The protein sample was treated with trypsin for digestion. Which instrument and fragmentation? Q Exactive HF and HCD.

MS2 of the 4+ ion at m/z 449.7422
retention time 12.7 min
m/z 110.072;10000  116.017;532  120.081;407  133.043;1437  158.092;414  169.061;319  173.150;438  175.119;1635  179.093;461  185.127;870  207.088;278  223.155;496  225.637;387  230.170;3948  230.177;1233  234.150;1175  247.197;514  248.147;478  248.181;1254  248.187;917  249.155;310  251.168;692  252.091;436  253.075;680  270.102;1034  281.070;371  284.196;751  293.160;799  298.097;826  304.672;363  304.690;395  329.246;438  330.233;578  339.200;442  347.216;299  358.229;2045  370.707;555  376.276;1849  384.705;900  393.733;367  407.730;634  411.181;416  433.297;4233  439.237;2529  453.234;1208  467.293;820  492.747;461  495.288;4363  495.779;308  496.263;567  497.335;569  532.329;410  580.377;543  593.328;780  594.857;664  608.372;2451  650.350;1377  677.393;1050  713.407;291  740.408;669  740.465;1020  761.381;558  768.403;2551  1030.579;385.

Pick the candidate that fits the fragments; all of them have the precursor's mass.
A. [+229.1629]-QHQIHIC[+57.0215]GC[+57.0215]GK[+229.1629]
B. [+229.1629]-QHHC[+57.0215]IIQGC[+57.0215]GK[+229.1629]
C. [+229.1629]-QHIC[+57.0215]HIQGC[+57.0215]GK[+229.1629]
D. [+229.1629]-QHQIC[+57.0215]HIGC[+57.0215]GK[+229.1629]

Answer: C
In terms of matched b and y ions, the counts are 7 for A, 8 for B, 12 for C and 7 for D.

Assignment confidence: 0.99
Peaks accounted for: 376.276 [y1], 433.297 [y2], 593.328 [y3], 650.350 [y4], 358.229 [b1], 495.288 [b2], 248.147 [b2++], 608.372 [b3], 304.690 [b3++], 768.403 [b4], 384.705 [b4++], 453.234 [b5++], 761.381 [y5-NH3], 330.233 [a1], 467.293 [a2], 580.377 [a3], 740.408 [a4], 270.102 [int(C[+57.0215]H-CO)], 298.097 [int(C[+57.0215]H)], 411.181 [int(HIC[+57.0215])], 110.072 [imm(H)], 133.043 [imm(C(cam))], 230.170 [whole tag]